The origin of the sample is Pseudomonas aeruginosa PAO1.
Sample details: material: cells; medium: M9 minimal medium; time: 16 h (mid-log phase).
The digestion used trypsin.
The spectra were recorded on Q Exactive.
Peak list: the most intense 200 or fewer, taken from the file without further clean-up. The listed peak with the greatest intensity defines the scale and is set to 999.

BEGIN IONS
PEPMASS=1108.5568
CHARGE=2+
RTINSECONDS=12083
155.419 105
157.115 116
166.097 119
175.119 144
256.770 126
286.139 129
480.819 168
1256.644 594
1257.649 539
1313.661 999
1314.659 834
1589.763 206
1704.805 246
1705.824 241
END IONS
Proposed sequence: LLDGLDEFGPAAEALEAELSR
Confidence: 0.90
Modified residues: none; Monoisotopic mass: 2215.1008 Da; Explained intensity: 81%; Backbone bonds with an ion: 5 of 20; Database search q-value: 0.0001; Protein: Nucleoside diphosphate kinase regulator (rnk, Q9HTS6); Location: 19-39; Organism: Pseudomonas aeruginosa
Annotated peaks:
1313.66 → y13
1314.66 → y13 13C
1256.64 → y12
1257.65 → y12 13C
1704.81 → y16
1589.76 → y15
175.12 → y1
286.14 → int LDG